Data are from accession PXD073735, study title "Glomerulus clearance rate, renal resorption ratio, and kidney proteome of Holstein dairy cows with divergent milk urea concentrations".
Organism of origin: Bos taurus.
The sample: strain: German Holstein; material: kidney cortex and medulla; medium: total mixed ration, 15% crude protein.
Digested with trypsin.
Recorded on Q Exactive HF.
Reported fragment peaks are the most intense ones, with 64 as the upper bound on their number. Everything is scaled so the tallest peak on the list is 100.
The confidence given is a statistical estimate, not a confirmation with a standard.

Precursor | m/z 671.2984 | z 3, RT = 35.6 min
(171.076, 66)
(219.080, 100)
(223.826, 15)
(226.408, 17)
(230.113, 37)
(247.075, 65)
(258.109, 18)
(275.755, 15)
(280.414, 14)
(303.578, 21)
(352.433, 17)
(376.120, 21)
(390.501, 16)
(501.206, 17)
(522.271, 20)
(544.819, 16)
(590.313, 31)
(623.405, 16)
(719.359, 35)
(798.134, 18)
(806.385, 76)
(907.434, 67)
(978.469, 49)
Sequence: DMETAQTQEATSEDSQLK
Est. probability: 90%
Also possible: none
PTMs: none
Formula: C79H130N22O37S
Calculated monoisotopic mass: 2010.8688 Da
Explained intensity: 65%
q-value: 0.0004
Source protein: Microtubule-associated protein 4 (MAP4, P36225)
Taxon: Bos taurus
Measured neutral mass: 2010.873 Da
Stretches of unproven order: D1-M2, T4-E9, D14-K18
Assigned peaks: 590.313 (y5) | 719.359 (y6) | 806.385 (y7) | 907.434 (y8) | 978.469 (y9) | 247.075 (b2) | 376.120 (b3) | 219.080 (a2) | 230.113 (internal-QT) | 258.109 (internal-QE)